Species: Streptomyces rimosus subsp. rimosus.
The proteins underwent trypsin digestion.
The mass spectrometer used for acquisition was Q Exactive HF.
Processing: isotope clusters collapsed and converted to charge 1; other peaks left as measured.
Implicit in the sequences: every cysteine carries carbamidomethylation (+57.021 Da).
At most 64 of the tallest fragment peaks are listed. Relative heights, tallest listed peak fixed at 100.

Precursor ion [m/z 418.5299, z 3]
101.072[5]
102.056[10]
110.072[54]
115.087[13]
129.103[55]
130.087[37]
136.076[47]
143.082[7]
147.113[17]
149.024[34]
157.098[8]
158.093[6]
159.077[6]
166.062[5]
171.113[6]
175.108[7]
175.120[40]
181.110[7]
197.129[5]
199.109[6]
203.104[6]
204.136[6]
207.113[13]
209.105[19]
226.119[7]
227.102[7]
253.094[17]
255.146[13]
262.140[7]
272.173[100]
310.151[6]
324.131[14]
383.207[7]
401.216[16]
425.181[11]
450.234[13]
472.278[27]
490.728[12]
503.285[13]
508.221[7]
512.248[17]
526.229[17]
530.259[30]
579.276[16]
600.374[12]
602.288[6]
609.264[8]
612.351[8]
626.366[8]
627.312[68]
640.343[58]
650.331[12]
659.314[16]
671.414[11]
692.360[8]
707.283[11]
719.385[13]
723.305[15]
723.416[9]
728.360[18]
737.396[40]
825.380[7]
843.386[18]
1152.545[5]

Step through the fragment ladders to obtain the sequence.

Precursor m/z 418.5299 at 3+ works out to 1252.568 Da neutral mass.

y ions, from the C-terminus, starting at water plus a proton (19.018):
y1 175.120: +156.102 = R
y2 272.173: +97.053 = P
y3 401.216: +129.043 = E
y4 530.259: +129.043 = E
y5 627.312: +97.053 = P
y6 728.360: +101.048 = T
y7 843.386: +115.026 = D
Mass difference, last y ion to MH+: 410.19 = residues not identified by this step

The b series is read from the N-terminus and starts from a proton (1.007):
b2 203.104: +202.097 = perhaps A + M, or T + T (order unknown)
b 526.229: +323.125 = perhaps H + W (order unknown)

From b 203.104, y 843.386 and the neutral mass: 208.09 = perhaps A + H (order unknown)

Combined: [202.097][208.09]DTPEEPR. These steps give only the mass of each gap.

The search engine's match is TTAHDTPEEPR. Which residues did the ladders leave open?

202.097 Da is TT, whose residues add up to 202.095.
208.09 Da is AH, whose residues add up to 208.096.
Total: 1252.568 Da calculated, 1252.568 Da from the precursor.

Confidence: 99%
Ions assigned: 175.120 is y1 | 272.173 is y2 | 401.216 is y3 | 530.259 is y4 | 627.312 is y5 | 728.360 is y6 | 843.386 is y7 | 490.728 is y8(2+) | 203.104 is b2 | 526.229 is b5 | 158.093 is y1-NH3 | 255.146 is y2-NH3 | 383.207 is y3-H2O | 512.248 is y4-H2O | 825.380 is y7-H2O | 508.221 is b5-H2O | 609.264 is b6-H2O | 175.108 is a2 | 171.113 is internal TP-CO | 181.110 is internal AH-CO | 199.109 is internal TP | 209.105 is internal AH | 227.102 is internal PE | 253.094 is internal HD | 310.151 is internal TAH | 324.131 is internal AHD | 425.181 is internal TAHD | 102.056 is immonium E | 110.072 is immonium H